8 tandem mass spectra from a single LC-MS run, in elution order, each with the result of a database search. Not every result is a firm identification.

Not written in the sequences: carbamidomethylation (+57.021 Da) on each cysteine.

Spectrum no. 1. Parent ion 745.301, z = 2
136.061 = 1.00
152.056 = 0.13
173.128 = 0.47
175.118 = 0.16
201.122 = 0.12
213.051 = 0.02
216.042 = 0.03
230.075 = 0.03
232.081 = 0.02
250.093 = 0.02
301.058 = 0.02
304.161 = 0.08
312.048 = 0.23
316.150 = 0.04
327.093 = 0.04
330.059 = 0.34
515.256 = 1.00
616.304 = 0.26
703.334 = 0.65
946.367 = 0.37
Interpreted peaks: 173.128: a2; 175.118: y1; 201.122: b2; 216.042: immonium Y(ph); 230.075: internal DN; 304.161: y2; 316.150: b3; 515.256: y4; 616.304: y5; 703.334: y6; 946.367: y7
Leading candidate: SLDNNY(ph)STPNER
Reliability: fairly confident, 95%
Alternatives: none
PTMs: phosphorylation on Y6
Protein's organism: Homo sapiens

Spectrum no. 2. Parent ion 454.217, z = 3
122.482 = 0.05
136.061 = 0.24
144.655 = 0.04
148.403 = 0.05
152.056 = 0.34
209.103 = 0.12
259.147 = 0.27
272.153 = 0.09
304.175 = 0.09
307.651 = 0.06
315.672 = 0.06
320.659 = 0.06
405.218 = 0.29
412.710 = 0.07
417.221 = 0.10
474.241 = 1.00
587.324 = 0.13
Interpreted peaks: 209.103: b2; 304.175: b3-H2O; 405.218: b4-H2O; 417.221: y4; 474.241: y5; 587.324: y6
Leading candidate: HALTS(ph)PSLGGQGR
Reliability: leaning, 70%
Alternatives: HALT(ph)SPSLGGQGR - doubtful, 10%; HALTSPS(ph)LGGQGR - doubtful, 10%
The doubt is over which residue is modified.
Protein's organism: Homo sapiens

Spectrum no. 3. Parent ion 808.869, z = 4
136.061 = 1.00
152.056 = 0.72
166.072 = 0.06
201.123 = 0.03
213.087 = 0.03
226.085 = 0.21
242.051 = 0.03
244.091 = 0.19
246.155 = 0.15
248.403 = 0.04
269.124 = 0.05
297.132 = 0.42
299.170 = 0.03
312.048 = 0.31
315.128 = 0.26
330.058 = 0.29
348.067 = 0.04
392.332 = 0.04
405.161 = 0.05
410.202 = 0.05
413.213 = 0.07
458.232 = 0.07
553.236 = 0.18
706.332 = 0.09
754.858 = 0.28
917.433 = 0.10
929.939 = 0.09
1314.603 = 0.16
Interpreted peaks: 244.091: b2; 299.170: internal NAL; 315.128: b3; 410.202: b4-H2O; 413.213: y3; 706.332: y12++; 754.858: y13++; 1314.603: y11
Leading candidate: ENALSSGTLQEEQRT(ph)PPPGQDTQQFHEK
Reliability: doubtful, 35%
Alternatives: ENALSS(ph)GTLQEEQRTPPPGQDTQQFHEK - doubtful, 20%; ENALS(ph)SGTLQEEQRTPPPGQDTQQFHEK - doubtful, 20%; ENALSSGT(ph)LQEEQRTPPPGQDTQQFHEK - doubtful, 15%
The doubt is over which residue is modified.
Protein's organism: Homo sapiens

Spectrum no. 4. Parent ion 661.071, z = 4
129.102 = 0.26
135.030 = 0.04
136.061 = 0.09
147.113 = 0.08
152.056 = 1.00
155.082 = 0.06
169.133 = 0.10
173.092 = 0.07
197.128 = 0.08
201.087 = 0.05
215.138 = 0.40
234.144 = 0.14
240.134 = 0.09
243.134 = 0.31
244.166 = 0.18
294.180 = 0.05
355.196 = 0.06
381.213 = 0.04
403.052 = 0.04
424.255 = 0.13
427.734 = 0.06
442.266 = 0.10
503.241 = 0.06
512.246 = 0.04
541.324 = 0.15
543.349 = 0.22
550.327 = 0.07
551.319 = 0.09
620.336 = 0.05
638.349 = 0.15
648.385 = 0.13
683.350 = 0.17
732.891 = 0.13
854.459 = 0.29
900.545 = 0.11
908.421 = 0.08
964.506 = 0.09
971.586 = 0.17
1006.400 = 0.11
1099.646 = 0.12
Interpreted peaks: 129.102: y1-H2O; 147.113: y1; 215.138: a2; 234.144: y2; 243.134: b2; 442.266: y8-NH3++; 541.324: y10-H2O++; 543.349: y5; 550.327: y10++; 648.385: y12++; 900.545: y8; 971.586: y9; 1099.646: y10
Leading candidate: LEAEEGRNS(ph)LS(ph)PVQATQKPLVSK
Reliability: fairly confident, 90%
Alternatives: none
PTMs: phosphorylation on S9 and phosphorylation on S11
Protein's organism: Homo sapiens

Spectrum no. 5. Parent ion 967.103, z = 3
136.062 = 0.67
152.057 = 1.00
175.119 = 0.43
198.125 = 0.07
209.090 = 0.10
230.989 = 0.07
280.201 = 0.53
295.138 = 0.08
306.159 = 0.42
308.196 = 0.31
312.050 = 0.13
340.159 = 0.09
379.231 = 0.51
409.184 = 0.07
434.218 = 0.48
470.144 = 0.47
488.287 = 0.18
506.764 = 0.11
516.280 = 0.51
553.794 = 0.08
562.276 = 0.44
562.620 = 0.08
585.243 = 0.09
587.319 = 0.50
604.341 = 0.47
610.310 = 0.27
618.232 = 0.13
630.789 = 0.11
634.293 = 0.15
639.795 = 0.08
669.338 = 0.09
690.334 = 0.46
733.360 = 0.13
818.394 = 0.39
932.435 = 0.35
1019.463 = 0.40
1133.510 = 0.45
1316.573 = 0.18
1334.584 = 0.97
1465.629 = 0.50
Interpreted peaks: 175.119: y1; 198.125: a2; 209.090: b2-NH3; 306.159: y2; 308.196: internal PPL; 340.159: internal PQGG; 379.231: internal PPLA; 434.218: y3; 516.280: b5-NH3; 562.276: y4; 587.319: b6-NH3; 604.341: b6; 618.232: internal PQS(ph)PQ; 690.334: y5; 818.394: y6; 932.435: y7; 1019.463: y8; 1133.510: y9; 1316.573: y12-H2O; 1334.584: y12; 1465.629: y13
Leading candidate: QPPPLAPQS(ph)PQGGVMGGSNSNQQQQMR
Reliability: fairly confident, 90%
Alternatives: none
PTMs: phosphorylation on S9
Protein's organism: Homo sapiens

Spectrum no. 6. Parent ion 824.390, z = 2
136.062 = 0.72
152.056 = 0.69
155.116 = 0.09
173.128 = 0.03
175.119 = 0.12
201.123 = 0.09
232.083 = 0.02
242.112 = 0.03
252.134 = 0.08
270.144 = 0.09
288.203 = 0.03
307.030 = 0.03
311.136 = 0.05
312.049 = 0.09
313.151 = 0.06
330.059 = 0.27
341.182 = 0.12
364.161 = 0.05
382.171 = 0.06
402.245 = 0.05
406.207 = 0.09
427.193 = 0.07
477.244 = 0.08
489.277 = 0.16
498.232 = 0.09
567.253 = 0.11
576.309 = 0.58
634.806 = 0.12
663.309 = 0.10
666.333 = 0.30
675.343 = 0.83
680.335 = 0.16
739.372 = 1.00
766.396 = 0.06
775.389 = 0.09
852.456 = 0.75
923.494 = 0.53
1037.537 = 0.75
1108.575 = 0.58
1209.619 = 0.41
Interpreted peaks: 173.128: a2; 175.119: y1; 201.123: b2; 270.144: b3-H3PO4; 288.203: y2; 341.182: b4-H3PO4; 402.245: y3; 489.277: y4; 576.309: y5; 675.343: y13-H3PO4++; 739.372: y6; 852.456: y7; 923.494: y8; 1037.537: y9; 1108.575: y10; 1209.619: y11
Leading candidate: LSS(ph)ATANALYSSNLR
Reliability: confident, 98%
Alternatives: none
PTMs: phosphorylation on S3
Protein's organism: Homo sapiens

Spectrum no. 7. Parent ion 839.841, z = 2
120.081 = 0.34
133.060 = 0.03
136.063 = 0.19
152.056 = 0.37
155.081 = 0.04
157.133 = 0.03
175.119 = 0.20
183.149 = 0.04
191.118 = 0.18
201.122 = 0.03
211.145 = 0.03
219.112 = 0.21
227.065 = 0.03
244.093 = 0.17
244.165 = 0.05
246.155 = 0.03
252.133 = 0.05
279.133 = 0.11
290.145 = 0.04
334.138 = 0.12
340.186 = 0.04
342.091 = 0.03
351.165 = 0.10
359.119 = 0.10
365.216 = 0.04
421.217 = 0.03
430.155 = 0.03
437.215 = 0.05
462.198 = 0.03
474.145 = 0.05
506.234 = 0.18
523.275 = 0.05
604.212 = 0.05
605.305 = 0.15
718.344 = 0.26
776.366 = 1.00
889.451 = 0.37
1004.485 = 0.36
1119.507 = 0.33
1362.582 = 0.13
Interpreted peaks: 120.081: immonium F; 175.119: y1; 191.118: a2; 219.112: b2; 244.093: internal DQ; 290.145: y2; 334.138: b3; 359.119: internal DQD; 430.155: internal ADQD; 437.215: y3; 462.198: b4; 474.145: internal DQDD; 506.234: y4-H3PO4; 604.212: y4; 605.305: y5-H3PO4; 776.366: y7-H3PO4; 889.451: y8-H3PO4; 1004.485: y9-H3PO4; 1119.507: y10-H3PO4; 1362.582: y12-H3PO4
Leading candidate: FADQDDIGNVS(ph)FDR
Reliability: confident, 99%
Alternatives: none
PTMs: phosphorylation on S11
Protein's organism: Homo sapiens

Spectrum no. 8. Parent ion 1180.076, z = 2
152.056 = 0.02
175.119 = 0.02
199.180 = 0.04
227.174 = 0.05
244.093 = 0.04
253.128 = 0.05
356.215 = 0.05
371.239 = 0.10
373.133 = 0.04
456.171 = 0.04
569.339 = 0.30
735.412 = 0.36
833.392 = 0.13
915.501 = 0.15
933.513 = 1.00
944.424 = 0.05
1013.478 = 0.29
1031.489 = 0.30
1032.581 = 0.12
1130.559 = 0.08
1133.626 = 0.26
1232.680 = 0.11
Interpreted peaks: 175.119: y1; 199.180: a2; 227.174: b2; 244.093: internal EN; 356.215: b3; 371.239: y3; 373.133: internal EEN; 569.339: y5; 735.412: y7-H3PO4; 833.392: y7; 933.513: y9-H3PO4; 1013.478: y9-H2O; 1031.489: y9; 1032.581: y10-H3PO4; 1130.559: y10; 1133.626: y11-H3PO4
Leading candidate: LLEENETEAVTVPTPS(ph)PTPVR
Reliability: fairly confident, 95%
Alternatives: none
PTMs: phosphorylation on S16
Protein's organism: Homo sapiens

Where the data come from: Taxon: Homo sapiens. The sample: material: cancer cell line. Protease: trypsin. Spectra from Q Exactive Plus.